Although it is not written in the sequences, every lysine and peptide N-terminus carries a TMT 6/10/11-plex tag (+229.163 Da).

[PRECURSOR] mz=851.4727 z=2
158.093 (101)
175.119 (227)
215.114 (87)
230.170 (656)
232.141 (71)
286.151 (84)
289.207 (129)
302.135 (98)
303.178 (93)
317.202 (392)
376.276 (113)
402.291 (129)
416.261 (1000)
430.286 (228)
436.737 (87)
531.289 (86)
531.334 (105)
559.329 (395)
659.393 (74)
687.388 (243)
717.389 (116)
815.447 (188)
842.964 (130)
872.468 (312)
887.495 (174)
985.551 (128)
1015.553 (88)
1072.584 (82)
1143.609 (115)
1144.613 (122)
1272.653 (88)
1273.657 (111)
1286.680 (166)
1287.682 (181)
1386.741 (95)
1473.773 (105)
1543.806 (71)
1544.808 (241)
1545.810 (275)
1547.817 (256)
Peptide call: SLEQQGISVDLAGR (prob. 0.99)
PTMs: only the fixed ones; Chemical formula: C69[13C]4H125N20[15N]O25; Precursor error: +2.8 ppm; Intensity explained: 83%; Bonds covered: 13 of 13; Protein match: Protein transport protein Sec31A (Sec31, A0A0B4LEZ1); Location: 731-744; Species: Drosophila melanogaster; Order taken from the database: none
Assigned peaks:
158.09 y1-17
175.12 y1
215.11 y2-17
230.17 tag ion
232.14 y2
286.15 y3-17
289.21 a1
302.14 int(SVD)
303.18 y3
317.20 b1
402.29 a2
416.26 y4
430.29 b2
531.29 y5
531.33 a3
559.33 b3
659.39 a4
687.39 b4
717.39 y7
815.45 b5
842.96 precursor-17^2
872.47 b6
887.50 y9
985.55 b7
1015.55 y10
1072.58 b8
1143.61 y11
1144.61 y11 13C
1272.65 y12
1273.66 y12 13C
1286.68 b10
1287.68 b10 13C

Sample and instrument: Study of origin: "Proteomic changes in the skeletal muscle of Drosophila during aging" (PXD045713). In terms of species, the sample is from Drosophila melanogaster. The sample: run type: fraction series; strain: w1118; material: thorax (skeletal muscle), male; mixed conditions: age 1 week and 8 weeks; fraction: 13. The peptides result from digestion with trypsin. Peptides were fragmented with HCD and the spectra were recorded on Orbitrap Fusion.